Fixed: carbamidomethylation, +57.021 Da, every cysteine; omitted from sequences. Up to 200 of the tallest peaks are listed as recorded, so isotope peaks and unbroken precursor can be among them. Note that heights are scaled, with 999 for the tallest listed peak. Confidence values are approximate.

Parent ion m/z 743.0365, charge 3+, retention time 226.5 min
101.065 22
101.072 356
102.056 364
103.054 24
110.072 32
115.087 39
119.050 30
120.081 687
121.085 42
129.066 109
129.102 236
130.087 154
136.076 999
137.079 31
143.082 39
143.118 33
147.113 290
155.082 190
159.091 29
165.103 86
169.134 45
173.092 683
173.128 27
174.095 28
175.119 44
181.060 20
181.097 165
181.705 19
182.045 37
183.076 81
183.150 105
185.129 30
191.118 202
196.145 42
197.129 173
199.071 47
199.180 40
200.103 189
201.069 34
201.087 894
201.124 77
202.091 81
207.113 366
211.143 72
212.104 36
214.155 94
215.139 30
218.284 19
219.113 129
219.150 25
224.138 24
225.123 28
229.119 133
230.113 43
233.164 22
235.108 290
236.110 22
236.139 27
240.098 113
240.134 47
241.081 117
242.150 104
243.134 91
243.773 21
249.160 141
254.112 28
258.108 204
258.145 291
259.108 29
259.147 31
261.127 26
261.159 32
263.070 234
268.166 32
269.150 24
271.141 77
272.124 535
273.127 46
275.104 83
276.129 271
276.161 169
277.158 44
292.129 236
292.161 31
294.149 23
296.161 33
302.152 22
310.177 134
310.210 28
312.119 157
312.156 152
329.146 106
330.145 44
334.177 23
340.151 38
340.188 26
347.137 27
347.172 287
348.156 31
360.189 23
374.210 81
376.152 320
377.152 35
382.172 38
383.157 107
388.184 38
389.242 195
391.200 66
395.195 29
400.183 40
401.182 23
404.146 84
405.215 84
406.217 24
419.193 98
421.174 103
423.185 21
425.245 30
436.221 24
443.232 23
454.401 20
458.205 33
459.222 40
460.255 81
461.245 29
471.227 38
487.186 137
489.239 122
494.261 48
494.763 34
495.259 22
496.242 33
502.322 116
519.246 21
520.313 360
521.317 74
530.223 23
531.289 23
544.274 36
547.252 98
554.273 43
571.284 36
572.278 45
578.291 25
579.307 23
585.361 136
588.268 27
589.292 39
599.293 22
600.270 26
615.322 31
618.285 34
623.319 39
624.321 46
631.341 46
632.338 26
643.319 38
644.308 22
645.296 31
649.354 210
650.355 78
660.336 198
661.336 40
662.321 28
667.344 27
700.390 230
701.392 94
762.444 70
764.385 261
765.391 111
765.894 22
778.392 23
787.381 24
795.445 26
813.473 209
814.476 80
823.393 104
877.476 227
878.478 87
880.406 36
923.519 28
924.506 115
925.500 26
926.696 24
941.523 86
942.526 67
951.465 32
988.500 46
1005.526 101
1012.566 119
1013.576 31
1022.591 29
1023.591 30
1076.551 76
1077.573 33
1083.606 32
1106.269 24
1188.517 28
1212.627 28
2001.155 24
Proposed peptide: AEAFQLYQEAAQLDM[+15.9949]LLEK (99%)
Modified residues: oxidation on M15
Chemical formula: C99H155N23O33S
Monoisotopic mass: 2226.0878 Da
Mass error: -0.1 ppm
Protein: Flotillin-1 (FLOT1, O75955)
Residues the ladder does not order: A1-E2, E9-A10, L17-E18
Marked peaks:
mz,ion
147.113,y1
389.242,y3
502.322,y4
649.354,y5
764.385,y6
877.476,y7
1005.526,y8
1076.551,y9
201.087,b2
272.124,b3
419.193,b4
547.252,b5
660.336,b6
823.393,b7
951.465,b8
129.102,y1-H2O
130.087,y1-NH3
258.145,y2-H2O
585.361,y5-CH4SO
631.341,y5-H2O
700.390,y6-CH4SO
813.473,y7-CH4SO
988.500,y8-NH3
494.261,y8-H2O++
1012.566,y9-CH4SO
1083.606,y10-CH4SO
183.076,b2-H2O
254.112,b3-H2O
401.182,b4-H2O
530.223,b5-NH3
173.092,a2
391.200,a4
632.338,a6
115.087,internal AA-CO
143.082,internal AA
191.118,internal AF-CO
200.103,internal AQ
201.124,internal LD-CO
214.155,internal QL-CO
215.139,internal LE-CO
219.113,internal AF
225.123,internal LE-H2O
229.119,internal LD
230.113,internal QE-CO
240.098,internal QE-H2O
242.150,internal QL
243.134,internal LE
258.108,internal QE
261.127,internal M[+15.9949]L
263.070,internal DM[+15.9949]
271.141,internal AAQ
292.129,internal YQ
329.146,internal QEA
330.145,internal EAF-H2O
347.172,internal AFQ
348.156,internal EAF
374.210,internal M[+15.9949]LL
376.152,internal LDM[+15.9949]
400.183,internal QEAA
405.215,internal QLY
421.174,internal YQE
460.255,internal AFQL
489.239,internal LDM[+15.9949]L
101.072,Q immonium
102.056,E immonium
120.081,F immonium
136.076,Y immonium
121.085,F immonium isotope
137.079,Y immonium isotope
174.095,a2 isotope
202.091,b2 isotope
259.108,internal QE isotope
259.147,y2-H2O isotope
273.127,b3 isotope
377.152,internal LDM[+15.9949] isotope
406.217,internal QLY isotope
494.763,y8-H2O++ isotope
650.355,y5 isotope
661.336,b6 isotope
701.392,y6-CH4SO isotope
765.391,y6 isotope
814.476,y7-CH4SO isotope
878.478,y7 isotope
1013.576,y9-CH4SO isotope

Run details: The sample was obtained from Homo sapiens. Sample conditions: strain: HUVEC (primary human umbilical vein endothelial cells); material: endothelial cells; treatment: interleukin 1-beta; extract: nuclear protein fraction; method: label-free DDA, Q Exactive. The proteins were cleaved with trypsin. Fragmented using HCD.